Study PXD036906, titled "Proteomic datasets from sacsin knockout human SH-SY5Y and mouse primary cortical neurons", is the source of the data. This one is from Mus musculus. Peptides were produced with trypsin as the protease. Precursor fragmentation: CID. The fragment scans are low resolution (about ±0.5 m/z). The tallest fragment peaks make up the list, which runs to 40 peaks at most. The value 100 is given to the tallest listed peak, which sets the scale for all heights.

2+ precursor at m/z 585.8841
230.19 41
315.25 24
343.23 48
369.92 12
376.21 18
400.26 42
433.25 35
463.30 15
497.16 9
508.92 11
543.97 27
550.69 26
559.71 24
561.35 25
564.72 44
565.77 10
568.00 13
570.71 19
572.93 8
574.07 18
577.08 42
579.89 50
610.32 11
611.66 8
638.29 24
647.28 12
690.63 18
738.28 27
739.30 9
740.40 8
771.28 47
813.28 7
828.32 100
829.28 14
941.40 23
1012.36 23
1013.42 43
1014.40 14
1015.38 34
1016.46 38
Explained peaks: 376.21 (y1), 433.25 (y2), 561.35 (y3), 771.28 (y5), 828.32 (y6), 343.23 (b1), 400.26 (b2), 497.16 (b3), 610.32 (b4), 738.28 (b5), 315.25 (a1), 577.08 (precursor-H2O^2), 739.30 (b5+i), 829.28 (y6+i)
Peptide: [+229.1629]-LGPLQGK[+229.1629] (very high, 99%)
Mods: a TMT 6/10/11-plex tag on the N-terminus and a TMT 6/10/11-plex tag on K7 | Error: -0.1 ppm | Explained intensity: 44% | Cleavages seen: 6 of 6 | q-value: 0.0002 | Protein: Protein unc-119 homolog A (Unc119, Q9Z2R6) | Protein positions: 51-57 | Protein's organism: Mus musculus | Observed mass: 1169.754 Da | Order taken from the database: none